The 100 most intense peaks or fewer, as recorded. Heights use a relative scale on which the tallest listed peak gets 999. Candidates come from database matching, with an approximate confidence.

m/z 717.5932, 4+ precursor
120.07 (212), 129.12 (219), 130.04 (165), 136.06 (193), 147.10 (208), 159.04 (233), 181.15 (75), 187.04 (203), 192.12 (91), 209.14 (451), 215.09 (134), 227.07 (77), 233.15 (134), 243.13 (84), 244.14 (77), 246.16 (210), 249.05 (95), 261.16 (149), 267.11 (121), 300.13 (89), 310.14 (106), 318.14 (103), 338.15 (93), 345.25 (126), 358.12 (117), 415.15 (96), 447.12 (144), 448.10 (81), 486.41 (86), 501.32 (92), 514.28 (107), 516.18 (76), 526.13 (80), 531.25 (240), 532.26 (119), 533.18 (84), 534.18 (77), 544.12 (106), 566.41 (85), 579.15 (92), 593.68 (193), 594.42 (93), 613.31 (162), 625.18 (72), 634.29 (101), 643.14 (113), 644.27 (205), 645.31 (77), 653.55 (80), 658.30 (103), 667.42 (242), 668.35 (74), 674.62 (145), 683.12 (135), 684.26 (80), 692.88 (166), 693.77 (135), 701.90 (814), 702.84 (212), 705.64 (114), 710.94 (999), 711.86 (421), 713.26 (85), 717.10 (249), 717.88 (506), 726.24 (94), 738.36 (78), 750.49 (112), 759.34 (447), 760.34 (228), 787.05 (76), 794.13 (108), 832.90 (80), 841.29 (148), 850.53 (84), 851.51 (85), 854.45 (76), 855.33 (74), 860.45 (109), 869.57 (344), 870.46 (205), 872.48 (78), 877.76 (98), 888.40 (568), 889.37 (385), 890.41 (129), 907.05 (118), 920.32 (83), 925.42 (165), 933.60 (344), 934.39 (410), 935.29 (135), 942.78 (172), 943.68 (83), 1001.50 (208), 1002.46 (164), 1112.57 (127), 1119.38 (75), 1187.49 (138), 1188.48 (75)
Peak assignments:
  147.10 y1
  246.16 y2
  345.25 y3
  531.25 y4
  644.27 y5
  759.34 y6
  888.40 y7
  1001.50 y8
  1187.49 y10
  209.14 b2
  310.14 b3
  683.12 b6
  593.68 b10++
  667.42 b11++
  710.94 b12++
  869.57 b15++
  934.39 b16++
  514.28 y4-NH3
  701.90 b12-H2O++
  860.45 b15-H2O++
  181.15 a2
  841.29 y14++ or b14++
  1112.57 b19++ or y9-H2O
  713.26 parent-H2O++++
  120.07 imm. F
  136.06 imm. Y
  159.04 imm. W
  645.31 y5 isotope
  760.34 y6 isotope
  889.37 y7 isotope
  1002.46 y8 isotope
  1188.48 y10 isotope
Sequence: AHTEEDFREAFSPYGEIEDIWVVK (99%)
Modifications: none; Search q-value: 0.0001; From protein: RE70333p (cg1316, Q9VZE4); Organism: Drosophila melanogaster; Precursor neutral mass: 2866.344 Da

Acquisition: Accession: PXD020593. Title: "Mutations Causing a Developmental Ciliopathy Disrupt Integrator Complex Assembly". Organisms in this study: Drosophila melanogaster and Homo sapiens. Experimental condition: strain: S2. The proteins underwent trypsin digestion. For these measurements the instrument was Orbitrap Fusion. Fragments were measured at unit resolution, so match them within 0.5 m/z.